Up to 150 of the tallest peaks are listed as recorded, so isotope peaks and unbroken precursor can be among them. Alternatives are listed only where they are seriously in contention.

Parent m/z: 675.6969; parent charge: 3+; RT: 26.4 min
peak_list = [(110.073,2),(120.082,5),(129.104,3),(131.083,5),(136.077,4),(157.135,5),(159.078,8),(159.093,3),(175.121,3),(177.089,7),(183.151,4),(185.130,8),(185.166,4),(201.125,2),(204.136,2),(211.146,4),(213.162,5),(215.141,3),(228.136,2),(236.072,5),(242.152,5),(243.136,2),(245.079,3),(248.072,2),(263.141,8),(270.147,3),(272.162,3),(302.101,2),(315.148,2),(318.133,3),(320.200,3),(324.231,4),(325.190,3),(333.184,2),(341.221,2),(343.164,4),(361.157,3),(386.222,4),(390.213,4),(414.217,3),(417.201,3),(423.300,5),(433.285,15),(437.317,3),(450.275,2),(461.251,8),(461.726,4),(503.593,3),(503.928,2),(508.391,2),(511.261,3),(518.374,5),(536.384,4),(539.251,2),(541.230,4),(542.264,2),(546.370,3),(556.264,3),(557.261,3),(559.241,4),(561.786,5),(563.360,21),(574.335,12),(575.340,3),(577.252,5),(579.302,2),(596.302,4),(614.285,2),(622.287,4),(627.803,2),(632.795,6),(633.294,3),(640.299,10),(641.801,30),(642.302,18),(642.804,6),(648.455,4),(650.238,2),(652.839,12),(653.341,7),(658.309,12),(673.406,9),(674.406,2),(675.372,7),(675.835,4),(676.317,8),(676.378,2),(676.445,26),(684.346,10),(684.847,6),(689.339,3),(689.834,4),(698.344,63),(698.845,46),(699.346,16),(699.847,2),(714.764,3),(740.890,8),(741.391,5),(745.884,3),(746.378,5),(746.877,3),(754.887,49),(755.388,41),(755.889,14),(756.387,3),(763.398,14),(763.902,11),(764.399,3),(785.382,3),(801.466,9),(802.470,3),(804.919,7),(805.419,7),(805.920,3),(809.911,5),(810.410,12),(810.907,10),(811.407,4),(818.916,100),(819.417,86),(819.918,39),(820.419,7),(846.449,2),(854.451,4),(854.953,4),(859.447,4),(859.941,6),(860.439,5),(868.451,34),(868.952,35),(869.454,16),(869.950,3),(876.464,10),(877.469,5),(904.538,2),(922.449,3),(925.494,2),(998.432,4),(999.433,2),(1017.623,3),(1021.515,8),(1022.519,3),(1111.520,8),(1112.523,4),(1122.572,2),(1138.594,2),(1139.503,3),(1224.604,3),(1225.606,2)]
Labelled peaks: 110.073 imm H, 157.135 int(LA-CO), 159.078 y2-H2O, 177.089 y2, 185.130 int(LA), 185.166 int(VL-CO), 201.125 int(VT), 213.162 int(VL), 215.141 int(LE-CO), 228.136 int(QV), 242.152 int(LQ), 243.136 int(LE), 272.162 y3-H2O, 341.221 int(LQV), 361.157 int(VTC[Carbamidomethyl]), 461.726 b7^2+, 511.261 b8^2+, 561.786 b9^2+, 632.795 b10-H2O^2+, 633.294 b10-H2O^2+ isotope, 641.801 b10^2+, 642.302 b10^2+ isotope, 642.804 b10^2+ 2nd isotope, 689.339 b11-H2O^2+, 689.834 b11-NH3^2+, 698.344 b11^2+, 698.845 b11^2+ isotope, 699.346 b11^2+ 2nd isotope, 699.847 b11^2+ 3rd isotope, 740.890 y13-H2O^2+, 741.391 y13-H2O^2+ isotope, 745.884 b12-H2O^2+, 746.378 b12-NH3^2+, 746.877 b12-NH3^2+ isotope, 754.887 b12^2+, 755.388 b12^2+ isotope, 755.889 b12^2+ 2nd isotope, 756.387 b12^2+ 3rd isotope, 785.382 b6, 809.911 b13-H2O^2+, 810.410 b13-NH3^2+, 810.907 b13-NH3^2+ isotope, 811.407 b13-NH3^2+ 2nd isotope, 818.916 b13^2+, 819.417 b13^2+ isotope, 819.918 b13^2+ 2nd isotope, 820.419 b13^2+ 3rd isotope, 859.447 b14-H2O^2+, 859.941 b14-NH3^2+, 860.439 b14-NH3^2+ isotope, 868.451 b14^2+, 868.952 b14^2+ isotope, 869.454 b14^2+ 2nd isotope, 869.950 b14^2+ 3rd isotope, 922.449 b7, 1021.515 b8, 1022.519 b8 isotope, 1122.572 b9
Rank 1: QRLEEEHVTC[Carbamidomethyl]LLQVLAS, probability 90%
Modifications: carbamidomethylation on C10
Chemical formula: C86H145N25O29S
Monoisotopic mass: 2024.0361 Da
Precursor error: +16.2 ppm
Backbone bonds with an ion: 10 of 16
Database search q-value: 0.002

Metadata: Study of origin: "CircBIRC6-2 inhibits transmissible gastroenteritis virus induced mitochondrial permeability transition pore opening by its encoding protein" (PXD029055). Material from Sus scrofa domesticus was analysed. Conditions of this sample: strain: IPEC-J2; material: cells; genotype: overexpression of Flag-BIRC6-236aa; treatment: TGEV infection; dose: 1 MOI; time: 12 h after infection. Digestion: trypsin. Precursors were fragmented using HCD; instrument: Orbitrap Fusion Lumos.